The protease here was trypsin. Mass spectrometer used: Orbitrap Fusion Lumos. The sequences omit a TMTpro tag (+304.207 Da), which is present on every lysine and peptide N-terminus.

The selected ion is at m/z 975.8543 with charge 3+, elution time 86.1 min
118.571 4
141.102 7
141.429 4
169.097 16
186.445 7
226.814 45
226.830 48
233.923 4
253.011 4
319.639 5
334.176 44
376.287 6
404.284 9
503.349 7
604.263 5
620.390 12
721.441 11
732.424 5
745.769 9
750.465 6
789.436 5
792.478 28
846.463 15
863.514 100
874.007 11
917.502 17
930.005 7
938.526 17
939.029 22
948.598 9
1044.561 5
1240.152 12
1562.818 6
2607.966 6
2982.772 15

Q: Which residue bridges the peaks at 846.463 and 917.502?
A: With a residue mass of 71.037, alanine (A) matches the gap of 71.039.

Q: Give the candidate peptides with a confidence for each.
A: VVNDNAPQTAKEPDYLDIPAF
How sure: 0.99

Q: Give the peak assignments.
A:
334.176  y3
376.287  a1
404.284  b1
503.349  b2
604.263  int(PDYLD)
732.424  b4
846.463  b5
874.007  b11 2+
917.502  b6
930.005  b12-NH3 2+
938.526  b12 2+
939.029  b12 2+ isotope
1044.561  b14 2+
1240.152  b17 2+

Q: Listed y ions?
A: y3.